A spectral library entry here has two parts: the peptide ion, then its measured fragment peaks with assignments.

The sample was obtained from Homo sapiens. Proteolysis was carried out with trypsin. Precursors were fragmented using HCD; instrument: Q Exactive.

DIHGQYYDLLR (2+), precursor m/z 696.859
-----
110.07 Th, 34 Imm-H
120.08 Th, 9
129.10 Th, 18
136.08 Th, 12 Imm-Y
147.11 Th, 9
157.10 Th, 22
171.15 Th, 12
175.12 Th, 16 y1
195.09 Th, 7
199.15 Th, 7
201.13 Th, 9 a2
211.15 Th, 10
235.15 Th, 5
256.17 Th, 50
319.13 Th, 9
348.17 Th, 7 b3-18
355.24 Th, 6
366.18 Th, 13 b3
401.29 Th, 7 y3
461.28 Th, 7
574.35 Th, 5
582.80 Th, 37 y9^2+
583.79 Th, 5
631.36 Th, 13
639.87 Th, 29
675.39 Th, 100
679.36 Th, 6
688.37 Th, 43
760.43 Th, 14
832.43 Th, 9
842.44 Th, 9 y6
875.45 Th, 26
945.52 Th, 6
970.50 Th, 5 y7
1027.53 Th, 39 y8
1038.52 Th, 52
1039.50 Th, 15
1046.58 Th, 11
1137.59 Th, 21
1164.60 Th, 7 y9
-----
Posterior probability: 99%